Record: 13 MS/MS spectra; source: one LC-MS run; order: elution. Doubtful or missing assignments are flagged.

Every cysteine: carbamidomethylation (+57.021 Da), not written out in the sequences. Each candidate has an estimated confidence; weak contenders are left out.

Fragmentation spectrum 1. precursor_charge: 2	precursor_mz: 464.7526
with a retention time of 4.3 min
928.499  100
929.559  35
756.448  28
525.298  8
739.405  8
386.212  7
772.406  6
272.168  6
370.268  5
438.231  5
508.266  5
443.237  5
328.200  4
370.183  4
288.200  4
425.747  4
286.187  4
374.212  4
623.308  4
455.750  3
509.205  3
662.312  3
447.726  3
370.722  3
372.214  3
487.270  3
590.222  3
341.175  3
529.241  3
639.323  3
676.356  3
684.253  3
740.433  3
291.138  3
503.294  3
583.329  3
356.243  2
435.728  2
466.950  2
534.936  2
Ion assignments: 272.168 [y2 +PR] | 386.212 [y3 +N] | 328.200 [y5^2 +IR] | 756.448 [y6 +T] | 525.298 [y4-NH3] | 639.323 [b6-H2O] | 455.750 [precursor-H2O^2] | 928.499 [precursor]
Possible sequences: {"GDTIRNPR": "high, 95%"}
Error: +2.2 ppm
Species: Brucella abortus

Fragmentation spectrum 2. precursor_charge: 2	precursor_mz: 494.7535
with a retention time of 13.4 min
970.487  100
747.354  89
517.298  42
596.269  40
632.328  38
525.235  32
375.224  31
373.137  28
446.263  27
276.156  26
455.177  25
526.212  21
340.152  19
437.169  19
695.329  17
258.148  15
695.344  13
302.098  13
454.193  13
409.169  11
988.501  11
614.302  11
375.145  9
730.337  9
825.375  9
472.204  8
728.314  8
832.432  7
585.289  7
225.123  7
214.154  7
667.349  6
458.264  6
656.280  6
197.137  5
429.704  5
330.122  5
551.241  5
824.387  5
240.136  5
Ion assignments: 276.156 [y2 +EK] | 375.224 [y3 +V] | 446.263 [y4 +A] | 517.298 [y5 +A] | 632.328 [y6 +D] | 747.354 [y7 +D] | 472.204 [b4] | 258.148 [y2-H2O] | 730.337 [y7-NH3] | 225.123 [b2-NH3] | 340.152 [b3-NH3] | 454.193 [b4-H2O] | 455.177 [b4-NH3] | 525.235 [b5-H2O] | 526.212 [b5-NH3] | 596.269 [b6-H2O] | 695.329 [b7-H2O] | 824.387 [b8-H2O] | 825.375 [b8-NH3] | 214.154 [a2] | 988.501 [precursor] | 302.098 [DDA internal] | 373.137 [DDAA internal]
Possible sequences: {"QLDDAAVEK": "very high, 99%"}
Error: +5.2 ppm
Species: Brucella abortus

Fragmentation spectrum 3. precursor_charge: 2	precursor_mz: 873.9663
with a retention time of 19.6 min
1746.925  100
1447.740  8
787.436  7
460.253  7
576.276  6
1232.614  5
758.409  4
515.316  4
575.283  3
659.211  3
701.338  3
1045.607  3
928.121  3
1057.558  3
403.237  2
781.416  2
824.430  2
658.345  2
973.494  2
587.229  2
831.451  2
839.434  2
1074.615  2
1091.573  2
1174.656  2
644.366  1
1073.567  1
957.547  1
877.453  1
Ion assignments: 403.237 [y4] | 460.253 [y5 +G] | 575.283 [y6 +D] | 787.436 [y8 +IV] | 1232.614 [y12] | 1447.740 [y14 +SK] | 824.430 [y16^2 +SI] | 515.316 [b5] | 644.366 [b6 +E] | 758.409 [b7 +N] | 1073.567 [b10 +TTI] | 1746.925 [precursor]
Possible sequences: {"VSISKENTTIVDGAGQK": "very high, 99%"}
Error: +1.2 ppm
Species: Brucella abortus

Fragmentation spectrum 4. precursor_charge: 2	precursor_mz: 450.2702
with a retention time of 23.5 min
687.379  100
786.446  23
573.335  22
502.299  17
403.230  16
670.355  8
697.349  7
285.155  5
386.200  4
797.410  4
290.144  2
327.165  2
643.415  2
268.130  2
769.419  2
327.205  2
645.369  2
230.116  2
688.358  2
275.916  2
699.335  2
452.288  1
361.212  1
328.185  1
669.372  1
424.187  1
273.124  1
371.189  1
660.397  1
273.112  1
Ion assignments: 290.144 [y2 +DR] | 403.230 [y3 +L] | 502.299 [y4 +V] | 573.335 [y5 +A] | 687.379 [y6 +N] | 786.446 [y7 +V] | 327.205 [b3 +LVN] | 273.124 [y2-NH3] | 386.200 [y3-NH3] | 669.372 [y6-H2O] | 670.355 [y6-NH3] | 769.419 [y7-NH3] | 285.155 [VNA internal] | 328.185 [VLD internal]
Possible sequences: {"LVNAVLDR": "very high, 99%"}
Error: +2.5 ppm
Species: Brucella abortus

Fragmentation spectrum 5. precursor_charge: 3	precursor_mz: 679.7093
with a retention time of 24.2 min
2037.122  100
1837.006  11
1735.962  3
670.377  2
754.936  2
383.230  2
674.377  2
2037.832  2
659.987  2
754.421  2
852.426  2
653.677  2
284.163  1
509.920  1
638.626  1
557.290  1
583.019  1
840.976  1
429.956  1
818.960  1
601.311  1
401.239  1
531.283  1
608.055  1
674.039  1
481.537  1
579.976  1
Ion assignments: 754.421 [y13^2] | 818.960 [y14^2 +E] | 1735.962 [y15 +V] | 1837.006 [y16 +T] | 401.239 [b4] | 284.163 [b3-H2O] | 383.230 [b4-H2O] | 674.039 [precursor-NH3^3] | 2037.122 [precursor] | 674.377 [precursor-NH3^3 M+1]
Possible sequences: {"TVTVEQIGSPIRRPAEQR": "low, 60%", "none of these": "low, 40%"}

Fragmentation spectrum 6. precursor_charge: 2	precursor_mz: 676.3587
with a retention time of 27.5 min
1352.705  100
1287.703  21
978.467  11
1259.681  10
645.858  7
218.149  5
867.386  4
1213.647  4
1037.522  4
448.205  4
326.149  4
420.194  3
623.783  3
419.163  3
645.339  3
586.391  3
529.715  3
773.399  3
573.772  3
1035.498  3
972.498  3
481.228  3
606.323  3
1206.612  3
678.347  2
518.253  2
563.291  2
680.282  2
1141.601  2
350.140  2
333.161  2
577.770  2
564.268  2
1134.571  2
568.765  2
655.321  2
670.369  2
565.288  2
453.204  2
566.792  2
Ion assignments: 218.149 [y2 +AK] | 586.391 [y6] | 419.163 [b3 +M(+15.99)RD] | 978.467 [b8] | 1035.498 [b9 +G] | 518.253 [b9^2] | 1134.571 [b10 +V] | 481.228 [b8-NH3^2] | 1141.601 [b11-CH4SO]
Possible sequences: {"M(+15.99)RDPYSVLGVAK": "high, 90%"}
Error: +4.6 ppm
Species: Brucella abortus

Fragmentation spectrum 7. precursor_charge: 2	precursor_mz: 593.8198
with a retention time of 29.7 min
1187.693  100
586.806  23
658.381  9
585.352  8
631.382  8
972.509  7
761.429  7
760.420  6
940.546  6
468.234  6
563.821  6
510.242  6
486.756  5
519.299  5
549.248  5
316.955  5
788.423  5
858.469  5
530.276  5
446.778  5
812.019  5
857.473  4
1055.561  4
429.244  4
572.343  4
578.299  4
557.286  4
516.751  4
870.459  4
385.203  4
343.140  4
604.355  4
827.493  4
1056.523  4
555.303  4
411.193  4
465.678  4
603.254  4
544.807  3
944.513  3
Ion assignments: 631.382 [y5] | 760.420 [y6 +E] | 857.473 [y7 +P] | 429.244 [y7^2] | 972.509 [y8 +D] | 486.756 [y8^2] | 1055.561 [y9-H2O] | 1056.523 [y9-NH3]
Possible sequences: {"LTDPEILETR": "high, 90%"}
Error: +0.8 ppm
Species: Brucella abortus

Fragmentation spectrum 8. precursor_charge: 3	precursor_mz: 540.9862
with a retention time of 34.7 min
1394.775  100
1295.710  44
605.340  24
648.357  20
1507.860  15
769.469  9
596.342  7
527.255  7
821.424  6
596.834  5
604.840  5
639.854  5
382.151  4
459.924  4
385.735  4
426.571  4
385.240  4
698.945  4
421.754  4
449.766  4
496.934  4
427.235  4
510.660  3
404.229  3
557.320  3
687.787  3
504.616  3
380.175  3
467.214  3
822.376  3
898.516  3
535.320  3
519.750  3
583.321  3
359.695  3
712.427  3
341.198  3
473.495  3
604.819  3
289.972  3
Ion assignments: 769.469 [y6] | 385.240 [y6^2] | 898.516 [y7 +E] | 604.840 [y10^2 +PNV] | 1295.710 [y11 +S] | 648.357 [y11^2] | 1394.775 [y12 +V] | 1507.860 [y13 +L]
Possible sequences: {"LLVSPNVEPEVIRR": "high, 90%"}
Error: +0.5 ppm
Species: Brucella abortus

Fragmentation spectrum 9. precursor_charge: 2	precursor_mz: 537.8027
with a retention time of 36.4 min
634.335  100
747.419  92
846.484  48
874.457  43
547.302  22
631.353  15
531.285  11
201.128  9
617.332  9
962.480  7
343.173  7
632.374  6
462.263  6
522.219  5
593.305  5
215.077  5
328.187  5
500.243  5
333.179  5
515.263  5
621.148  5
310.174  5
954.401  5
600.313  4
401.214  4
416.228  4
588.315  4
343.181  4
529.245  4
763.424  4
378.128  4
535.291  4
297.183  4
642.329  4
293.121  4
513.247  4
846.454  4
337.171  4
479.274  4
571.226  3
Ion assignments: 547.302 [y4] | 634.335 [y5 +S] | 747.419 [y6 +I] | 846.484 [y7 +V] | 328.187 [b3 +EVV] | 310.174 [b3-H2O]
Possible sequences: {"EVVISQLMR": "very high, 99%"}
Error: +0.5 ppm
Species: Brucella abortus

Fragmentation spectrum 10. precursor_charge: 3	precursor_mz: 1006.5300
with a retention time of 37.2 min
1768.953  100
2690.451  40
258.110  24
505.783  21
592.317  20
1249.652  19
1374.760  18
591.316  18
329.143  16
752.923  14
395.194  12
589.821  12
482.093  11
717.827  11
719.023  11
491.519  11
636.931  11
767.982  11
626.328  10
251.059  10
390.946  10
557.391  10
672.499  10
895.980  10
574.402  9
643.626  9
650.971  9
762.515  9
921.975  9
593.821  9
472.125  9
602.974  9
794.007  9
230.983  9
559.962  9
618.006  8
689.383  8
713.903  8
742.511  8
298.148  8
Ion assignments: 505.783 [y10^2] | 589.821 [y12^2 +PA] | 1374.760 [y14 +PV] | 1768.953 [y18] | 258.110 [b3 +DAA] | 329.143 [b4 +A] | 1249.652 [b13] | 395.194 [PPAE internal] | 591.316 [PPAEPV internal]
Possible sequences: {"DAAAPVEAEKPAVPPAEPVPAPVVAAEPEAK": "low, 60%", "none of these": "low, 40%"}

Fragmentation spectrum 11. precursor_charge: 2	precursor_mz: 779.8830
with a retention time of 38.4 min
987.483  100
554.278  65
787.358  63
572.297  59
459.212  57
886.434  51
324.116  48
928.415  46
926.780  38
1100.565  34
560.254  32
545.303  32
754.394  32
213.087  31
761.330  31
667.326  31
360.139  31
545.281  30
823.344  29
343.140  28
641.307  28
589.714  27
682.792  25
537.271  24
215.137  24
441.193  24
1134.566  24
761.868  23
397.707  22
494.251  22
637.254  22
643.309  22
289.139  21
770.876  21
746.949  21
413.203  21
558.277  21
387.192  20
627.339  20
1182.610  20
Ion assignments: 787.358 [y7] | 886.434 [y8 +V] | 987.483 [y9 +T] | 494.251 [y9^2] | 1100.565 [y10 +L] | 360.139 [b3 +EET] | 459.212 [b4 +V] | 572.297 [b5 +L] | 1182.610 [y11-NH3] | 441.193 [b4-H2O] | 554.278 [b5-H2O] | 754.394 [b7-H2O] | 770.876 [precursor-H2O^2]
Possible sequences: {"EETVLTVSEFGYGK": "high, 90%"}
Error: -3.1 ppm
Species: Brucella abortus

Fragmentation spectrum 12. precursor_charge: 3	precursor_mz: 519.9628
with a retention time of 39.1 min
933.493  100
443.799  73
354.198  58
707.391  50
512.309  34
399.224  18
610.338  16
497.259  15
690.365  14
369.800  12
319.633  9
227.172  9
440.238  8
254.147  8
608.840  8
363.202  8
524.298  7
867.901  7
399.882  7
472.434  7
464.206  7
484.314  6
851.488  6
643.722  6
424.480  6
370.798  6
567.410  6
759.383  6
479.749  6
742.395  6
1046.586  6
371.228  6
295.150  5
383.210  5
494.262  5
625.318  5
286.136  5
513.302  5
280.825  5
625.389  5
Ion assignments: 383.210 [y3 +AHR] | 440.238 [y4 +G] | 497.259 [y5 +G] | 610.338 [y6 +L] | 707.391 [y7 +P] | 354.198 [y7^2] | 933.493 [y9 +PE] | 1046.586 [y10 +I] | 608.840 [y12^2 +GI] | 227.172 [b2 +II] | 399.224 [b4 +DG] | 512.309 [b5 +I] | 625.389 [b6 +I] | 851.488 [b8 +PE] | 295.150 [y2-NH3] | 690.365 [y7-NH3] | 371.228 [a4] | 484.314 [a5] | 494.262 [PEPLG internal]
Possible sequences: {"IIDGIIPEPLGGAHR": "very high, 99%"}
Error: -0.6 ppm
Species: Brucella abortus

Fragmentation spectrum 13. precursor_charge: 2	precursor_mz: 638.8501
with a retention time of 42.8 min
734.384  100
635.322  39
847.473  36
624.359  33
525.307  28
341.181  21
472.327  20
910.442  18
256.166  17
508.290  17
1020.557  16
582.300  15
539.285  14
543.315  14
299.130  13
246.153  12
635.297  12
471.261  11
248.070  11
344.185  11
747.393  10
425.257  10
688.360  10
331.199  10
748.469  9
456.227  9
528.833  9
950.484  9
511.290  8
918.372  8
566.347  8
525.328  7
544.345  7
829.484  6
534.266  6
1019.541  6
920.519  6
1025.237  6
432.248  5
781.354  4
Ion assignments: 534.266 [y4] | 635.322 [y5 +T] | 734.384 [y6 +V] | 847.473 [y7 +L] | 1019.541 [y9 +TA] | 543.315 [b6] | 341.181 [b4-H2O] | 525.307 [b6-H2O]
Possible sequences: {"GSITALVTPFDR": "high, 90%"}
Error: +2.6 ppm
Species: Brucella abortus

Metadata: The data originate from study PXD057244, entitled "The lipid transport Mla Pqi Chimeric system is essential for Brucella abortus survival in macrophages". The sample was sourced from Brucella abortus. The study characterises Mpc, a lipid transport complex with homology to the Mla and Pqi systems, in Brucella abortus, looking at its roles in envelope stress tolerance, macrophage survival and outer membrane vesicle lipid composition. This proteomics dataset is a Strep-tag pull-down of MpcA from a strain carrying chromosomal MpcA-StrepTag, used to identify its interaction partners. For digestion, trypsin was used. Acquisition was done on timsTOF Pro.